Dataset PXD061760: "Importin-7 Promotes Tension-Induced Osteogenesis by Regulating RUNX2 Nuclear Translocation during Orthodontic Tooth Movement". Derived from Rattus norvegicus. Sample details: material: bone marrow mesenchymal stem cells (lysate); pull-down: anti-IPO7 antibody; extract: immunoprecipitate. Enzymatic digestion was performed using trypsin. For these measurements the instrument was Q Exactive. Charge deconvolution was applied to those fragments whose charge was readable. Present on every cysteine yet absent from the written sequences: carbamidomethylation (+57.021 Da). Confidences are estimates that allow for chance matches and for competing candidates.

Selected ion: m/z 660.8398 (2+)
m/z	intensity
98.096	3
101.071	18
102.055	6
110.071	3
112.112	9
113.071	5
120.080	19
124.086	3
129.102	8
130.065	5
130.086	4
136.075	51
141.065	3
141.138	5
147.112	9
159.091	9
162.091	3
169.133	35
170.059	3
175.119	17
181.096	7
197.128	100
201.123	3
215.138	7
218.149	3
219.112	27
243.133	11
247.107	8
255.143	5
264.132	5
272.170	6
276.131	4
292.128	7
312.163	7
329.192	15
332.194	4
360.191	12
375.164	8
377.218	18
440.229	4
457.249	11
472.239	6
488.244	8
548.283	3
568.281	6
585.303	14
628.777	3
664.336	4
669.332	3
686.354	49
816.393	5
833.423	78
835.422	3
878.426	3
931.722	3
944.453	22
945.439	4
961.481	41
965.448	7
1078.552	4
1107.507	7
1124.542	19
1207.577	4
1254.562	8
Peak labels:
175.119: y1 +R
272.170: y2 +P
329.192: y3 +G
457.249: y4 +Q
585.303: y5 +Q
686.354: y6 +T
833.423: y7 +F
961.481: y8 +Q
1124.542: y9 +Y
197.128: b2 +(+26.02)-LG
360.191: b3 +Y
488.244: b4 +Q
255.143: y2-NH3
312.163: y3-NH3
568.281: y5-NH3
669.332: y6-NH3
816.393: y7-NH3
944.453: y8-NH3
472.239: y8-H2O 2+
1107.507: y9-NH3
112.112: a1
169.133: a2
332.194: a3
264.132: internal YQ-CO
276.131: internal QF
292.128: internal YQ
101.071: imm Q
120.080: imm F
136.075: imm Y
Top candidate: (+26.02)-LGYQFTQQGPR
P(correct): 0.85
PTMs: an acetaldehyde adduct on the N-terminus | Mass error: +2.1 ppm | Matched intensity: 73% | Bond coverage: 9 of 10 | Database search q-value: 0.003 | Taxon: Rattus norvegicus